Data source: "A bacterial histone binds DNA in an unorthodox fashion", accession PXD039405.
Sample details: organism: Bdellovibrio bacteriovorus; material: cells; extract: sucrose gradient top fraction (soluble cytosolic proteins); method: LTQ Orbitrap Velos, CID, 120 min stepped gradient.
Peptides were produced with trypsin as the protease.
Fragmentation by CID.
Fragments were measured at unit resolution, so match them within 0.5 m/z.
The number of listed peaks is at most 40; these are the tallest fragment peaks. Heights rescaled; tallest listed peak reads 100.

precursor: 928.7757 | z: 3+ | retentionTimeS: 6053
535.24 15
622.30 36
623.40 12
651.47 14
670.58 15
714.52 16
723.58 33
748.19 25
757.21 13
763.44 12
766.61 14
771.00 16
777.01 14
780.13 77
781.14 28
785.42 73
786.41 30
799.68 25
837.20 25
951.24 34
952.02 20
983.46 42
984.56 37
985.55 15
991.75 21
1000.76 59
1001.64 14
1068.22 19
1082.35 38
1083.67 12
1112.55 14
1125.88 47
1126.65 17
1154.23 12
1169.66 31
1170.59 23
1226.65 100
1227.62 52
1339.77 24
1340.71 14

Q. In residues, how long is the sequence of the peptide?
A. Its length is 27 residues.

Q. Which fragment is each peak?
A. y5+ = 535.24; y6+ = 622.30; y7+ = 785.42; y9+ = 983.46; y10+ = 1112.55; y11+ = 1169.66; y12+ = 1226.65; y13+ = 1339.77; y13++ = 670.58; b6+ = 651.47; b14++ = 723.58; b15++ = 780.13; b17++ = 837.20; b19++ = 951.24; b20++ = 1000.76; b21++ = 1082.35; b22++ = 1125.88; b23++ = 1154.23; b14-H2O++ = 714.52; b15-H2O++ = 771.00; b16-H2O++ = 799.68; b20-H2O++ = 991.75; y6+ iso1 = 623.40; y7+ iso1 = 786.41; y11+ iso1 = 1170.59; y12+ iso1 = 1227.62; y13+ iso1 = 1340.71

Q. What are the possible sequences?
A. ASEHIIEM(ox)GPGSGYLGGEVVYSGTTEK
Match probability: 99%

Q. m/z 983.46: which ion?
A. Peak m/z 983.46 -> y9+: the last 9 residues (VVYSGTTEK), charge 1+.